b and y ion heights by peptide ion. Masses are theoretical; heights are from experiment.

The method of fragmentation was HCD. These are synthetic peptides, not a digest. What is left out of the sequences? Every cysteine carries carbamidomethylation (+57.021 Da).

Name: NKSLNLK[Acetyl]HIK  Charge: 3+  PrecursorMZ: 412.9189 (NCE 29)
147.113, int 41 <y1>
199.132, int 9 <y3(2+)>
243.145, int 20 <b2>
260.197, int 32 <y2>
284.184, int 11 <y4(2+)>
330.177, int 11 <b3>
340.726, int 19 <y5(2+)>
397.256, int 62 <y3>
397.748, int 19 <y6(2+)>
443.261, int 17 <b4>
454.290, int 16 <y7(2+)>
489.280, int 21 <b8(2+)>
497.806, int 47 <y8(2+)>
557.304, int 15 <b5>
561.853, int 37 <y9(2+)>
567.361, int 100 <y4>
670.388, int 13 <b6>
680.445, int 38 <y5>
794.488, int 50 <y6>
840.494, int 7 <b7>
907.572, int 13 <y7>
994.604, int 7 <y8>

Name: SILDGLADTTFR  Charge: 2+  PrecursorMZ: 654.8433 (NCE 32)
175.119, int 7 <y1>
201.123, int 79 <b2>
314.207, int 8 <b3>
322.187, int 4 <y2>
423.235, int 7 <y3>
429.234, int 3 <b4>
486.256, int 3 <b5>
524.283, int 36 <y4>
554.785, int 2 <y10(2+)>
639.310, int 36 <y5>
710.347, int 90 <y6>
823.431, int 18 <y7>
880.452, int 87 <y8>
995.479, int 100 <y9>
1108.563, int 81 <y10>

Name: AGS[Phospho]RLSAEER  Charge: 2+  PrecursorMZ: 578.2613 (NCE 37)
129.066, int 3 <b2>
175.119, int 58 <y1>
304.162, int 100 <y2>
430.733, int 12 <y7(2+)>
433.204, int 5 <y3>
504.241, int 10 <y4>
591.273, int 38 <y5>
704.357, int 36 <y6>

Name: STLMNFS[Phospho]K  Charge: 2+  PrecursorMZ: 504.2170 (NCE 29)
147.113, int 21 <y1>
189.087, int 100 <b2>
302.171, int 13 <b3>
314.111, int 5 <y2>
575.223, int 26 <y4>
706.263, int 46 <y5>
819.347, int 62 <y6>

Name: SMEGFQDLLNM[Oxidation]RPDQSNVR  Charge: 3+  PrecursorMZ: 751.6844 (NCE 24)
175.119, int 5 <y1>
219.080, int 40 <b2>
348.122, int 16 <b3>
405.144, int 10 <b4>
486.254, int 5 <y8(2+)>
552.212, int 7 <b5>
559.772, int 8 <y9(2+)>
603.321, int 8 <y5>
616.794, int 33 <y10(2+)>
673.336, int 35 <y11(2+)>
680.271, int 2 <b6>
729.878, int 32 <y12(2+)>
787.391, int 57 <y13(2+)>
815.401, int 3 <y7>
851.420, int 87 <y14(2+)>
924.955, int 24 <y15(2+)>
953.465, int 100 <y16(2+)>
1017.987, int 97 <y17(2+)>

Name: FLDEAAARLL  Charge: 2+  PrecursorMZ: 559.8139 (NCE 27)
132.102, int 2 <y1>
245.186, int 5 <y2>
261.160, int 42 <b2>
376.187, int 23 <b3>
401.287, int 7 <y3>
429.738, int 1 <y8(2+)>
437.725, int 10 <b8(2+)>
472.324, int 20 <y4>
486.280, int 3 <y9(2+)>
494.267, int 4 <b9(2+)>
505.229, int 8 <b4>
543.361, int 39 <y5>
576.266, int 5 <b5>
614.398, int 37 <y6>
647.304, int 2 <b6>
743.441, int 23 <y7>
858.468, int 100 <y8>
874.442, int 6 <b8>
971.552, int 8 <y9>
987.526, int 2 <b9>

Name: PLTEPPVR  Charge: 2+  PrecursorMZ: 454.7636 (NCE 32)
175.119, int 7 <y1>
211.144, int 24 <b2>
234.650, int 4 <y4(2+)>
312.192, int 9 <b3>
371.240, int 4 <y3>
441.234, int 4 <b4>
468.293, int 100 <y4>
597.336, int 12 <y5>
698.383, int 85 <y6>
811.467, int 33 <y7>

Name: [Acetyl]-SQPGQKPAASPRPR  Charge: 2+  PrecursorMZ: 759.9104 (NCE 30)
175.119, int 4 <y1>
258.108, int 3 <b2>
272.172, int 18 <y2>
355.161, int 2 <b3>
412.183, int 3 <b4>
426.246, int 3 <y8(2+)>
490.293, int 10 <y9(2+)>
525.326, int 7 <y4>
540.241, int 3 <b5>
554.323, int 3 <y10(2+)>
612.358, int 6 <y5>
631.360, int 100 <y12(2+)>
683.395, int 4 <y6>
695.389, int 21 <y13(2+)>
754.432, int 3 <y7>
851.485, int 64 <y8>
979.580, int 10 <y9>
1164.660, int 3 <y11>
1247.649, int 9 <b12>
1261.712, int 10 <y12>
1344.702, int 2 <b13>

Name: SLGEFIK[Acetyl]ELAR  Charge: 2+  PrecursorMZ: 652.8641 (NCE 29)
175.119, int 12 <y1>
201.123, int 39 <b2>
246.156, int 23 <y2>
258.145, int 17 <b3>
359.240, int 11 <y3>
386.240, int 4 <y6(2+)>
387.187, int 16 <b4>
459.774, int 23 <y7(2+)>
488.283, int 32 <y4>
534.256, int 9 <b5>
552.806, int 4 <y9(2+)>
658.388, int 70 <y5>
771.472, int 54 <y6>
918.541, int 75 <y7>
1047.583, int 13 <y8>
1104.605, int 100 <y9>

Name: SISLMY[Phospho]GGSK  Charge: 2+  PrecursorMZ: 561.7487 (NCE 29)
147.113, int 8 <y1>
201.123, int 31 <b2>
288.155, int 8 <b3>
348.188, int 5 <y4>
361.633, int 1 <y6(2+)>
418.175, int 1 <y7(2+)>
461.691, int 4 <y8(2+)>
591.217, int 16 <y5>
722.258, int 38 <y6>
835.342, int 15 <y7>
922.374, int 100 <y8>

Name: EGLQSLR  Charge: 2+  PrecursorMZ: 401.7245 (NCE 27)
175.119, int 19 <y1>
187.071, int 9 <b2>
252.150, int 4 <y4(2+)>
288.203, int 15 <y2>
308.692, int 5 <y5(2+)>
375.235, int 100 <y3>
503.294, int 54 <y4>
616.378, int 7 <y5>
673.399, int 8 <y6>